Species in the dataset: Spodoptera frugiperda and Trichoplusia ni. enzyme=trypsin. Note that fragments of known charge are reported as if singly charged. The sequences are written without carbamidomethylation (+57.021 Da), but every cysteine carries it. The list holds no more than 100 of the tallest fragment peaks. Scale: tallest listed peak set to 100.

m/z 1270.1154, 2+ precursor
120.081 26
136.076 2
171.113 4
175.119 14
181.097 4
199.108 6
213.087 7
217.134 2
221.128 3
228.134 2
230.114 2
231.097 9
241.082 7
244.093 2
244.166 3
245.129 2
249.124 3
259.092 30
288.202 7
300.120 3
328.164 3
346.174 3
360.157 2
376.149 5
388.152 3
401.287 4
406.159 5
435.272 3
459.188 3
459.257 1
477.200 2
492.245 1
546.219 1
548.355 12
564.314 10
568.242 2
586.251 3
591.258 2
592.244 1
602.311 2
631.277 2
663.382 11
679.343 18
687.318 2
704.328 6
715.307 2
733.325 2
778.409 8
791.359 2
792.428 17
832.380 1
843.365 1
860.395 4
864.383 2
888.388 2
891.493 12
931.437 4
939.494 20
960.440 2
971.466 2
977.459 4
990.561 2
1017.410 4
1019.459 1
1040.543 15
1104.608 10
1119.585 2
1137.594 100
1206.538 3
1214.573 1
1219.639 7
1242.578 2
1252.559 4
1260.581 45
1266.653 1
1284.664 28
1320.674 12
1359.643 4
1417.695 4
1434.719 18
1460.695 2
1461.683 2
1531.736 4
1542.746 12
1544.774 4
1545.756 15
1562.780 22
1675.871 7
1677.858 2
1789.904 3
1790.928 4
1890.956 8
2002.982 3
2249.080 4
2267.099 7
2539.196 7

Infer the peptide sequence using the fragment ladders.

With a charge of 2+, the precursor at m/z 1270.1154 amounts to 2538.216 Da as a neutral molecule.

y-ion ladder, read starting at the C-terminus, from H2O plus a proton (19.018):
y1 175.119: +156.101 = R
y2 288.202: +113.083 = L/I
y3 401.287: +113.085 = L/I
y4 548.355: +147.068 = F
y5 663.382: +115.027 = D
y6 778.409: +115.027 = maybe D
y7 891.493: +113.084 = L/I
y8 990.561: +99.068 = V
y9 1104.608: +114.047 = N
y10 1219.639: +115.031 = D
y11 1320.674: +101.035 = T
y12 1434.719: +114.045 = N
y13 1562.780: +128.061 = Q
y14 1675.871: +113.091 = L/I
y15 1789.904: +114.033 = N
y16 1890.956: +101.052 = T
From the last y ion to the whole peptide (MH+): 648.27 = a stretch of undetermined residues

So far the sequence reads [gap 648.27]TNLQNTDNVL[gap 115.027]DFLLR, with masses in place of the unread parts. Leu and Ile weigh the same, so both are written L.

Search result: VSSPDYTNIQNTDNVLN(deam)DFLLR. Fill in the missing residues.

VSSPDY weighs 648.276, for the gap of 648.27.
N(deam) weighs 115.027, for the gap of 115.027.
Peptide mass: 2538.224 Da (calculated).

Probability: 0.99
Fragment assignments: immonium F (120.081), immonium Y (136.076), y1 (175.119), y2 (288.202), internal SPD (300.120), internal PDY (376.149), y3 (401.287), internal PDYT (477.200), internal YTNI (492.245), y4 (548.355), b6-H2O (631.277), y5 (663.382), internal PDYTNI (704.328), y6 (778.409), y7 (891.493), b9 (977.459), y8 (990.561), y9 (1104.608), y10 (1219.639), y11 (1320.674), y12-NH3 (1417.695), y12 (1434.719), y13-H2O (1544.774), y13-NH3 (1545.756), y13 (1562.780), y14 (1675.871), y15 (1789.904), y16 (1890.956), y19-NH3 (2249.080)